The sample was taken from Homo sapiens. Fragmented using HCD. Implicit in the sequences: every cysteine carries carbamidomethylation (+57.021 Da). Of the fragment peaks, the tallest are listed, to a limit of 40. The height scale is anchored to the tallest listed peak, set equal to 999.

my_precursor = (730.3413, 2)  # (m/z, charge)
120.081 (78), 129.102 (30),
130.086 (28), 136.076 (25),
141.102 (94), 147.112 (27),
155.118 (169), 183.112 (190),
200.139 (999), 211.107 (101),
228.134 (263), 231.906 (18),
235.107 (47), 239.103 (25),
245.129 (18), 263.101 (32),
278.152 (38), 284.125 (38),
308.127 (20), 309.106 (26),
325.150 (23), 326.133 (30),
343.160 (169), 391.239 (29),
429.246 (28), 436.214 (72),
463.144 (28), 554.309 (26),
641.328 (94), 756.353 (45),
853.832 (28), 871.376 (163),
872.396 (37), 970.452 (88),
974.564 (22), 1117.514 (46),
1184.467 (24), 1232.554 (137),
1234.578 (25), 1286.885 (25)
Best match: NIDFVDDSYLMK
Probability: 99%
Other contenders: none
Modifications: none
Chemical formula: C65H98N14O22S
Theoretical neutral mass: 1458.6701 Da
Error: -1.4 ppm
Share of listed intensity explained: 74%
Bond coverage: 10 of 11
Protein: Protein FAM200C (FAM200C, Q8IZ13)
Protein positions: 481-492
Measured neutral mass: 1458.668 Da
Explained peaks: 120.081 [Imm-F] | 129.102 [y1-H2O] | 130.086 [y1-NH3] | 136.076 [Imm-Y] | 147.112 [y1] | 200.139 [a2] | 211.107 [b2-NH3] | 228.134 [b2] | 235.107 [int(DF-CO)] | 245.129 [int(LM)] | 263.101 [int(DF)] | 278.152 [y2] | 325.150 [b3-H2O] | 326.133 [b3-NH3] | 343.160 [b3] | 391.239 [y3] | 554.309 [y4] | 641.328 [y5] | 756.353 [y6] | 871.376 [y7] | 970.452 [y8] | 1117.514 [y9] | 1232.554 [y10]